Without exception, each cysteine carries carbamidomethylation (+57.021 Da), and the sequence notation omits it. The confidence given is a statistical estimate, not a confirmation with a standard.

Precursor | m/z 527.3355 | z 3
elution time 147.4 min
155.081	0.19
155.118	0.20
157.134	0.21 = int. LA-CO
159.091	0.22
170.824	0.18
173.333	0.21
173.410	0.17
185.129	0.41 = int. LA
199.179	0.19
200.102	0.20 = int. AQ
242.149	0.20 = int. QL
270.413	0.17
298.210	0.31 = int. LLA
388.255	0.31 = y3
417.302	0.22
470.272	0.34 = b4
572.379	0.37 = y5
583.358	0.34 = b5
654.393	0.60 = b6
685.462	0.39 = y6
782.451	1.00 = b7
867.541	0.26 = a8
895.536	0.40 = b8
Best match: LRAELAQLLALLQK (secure, 99%)
Mods: none
Elemental formula: C72H130N20O19
Monoisotopic mass: 1578.9821 Da
Precursor error: +1.6 ppm
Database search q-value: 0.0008
From protein: Acetyl-coenzyme A carboxylase carboxyl transferase subunit beta (accD, Q1LKI5)
Species: Cupriavidus metallidurans
Neutral mass: 1578.985 Da
Order taken from the database: L1-E4, A10-L11, L12-K14

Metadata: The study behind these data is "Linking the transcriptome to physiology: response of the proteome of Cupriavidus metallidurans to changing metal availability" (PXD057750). Species of origin: Cupriavidus metallidurans CH34. Conditions of this sample: medium: Tris-buffered mineral salt medium with sodium gluconate. The peptides result from digestion with trypsin. Fragmentation was carried out by HCD, with Orbitrap Exploris 480 as the instrument.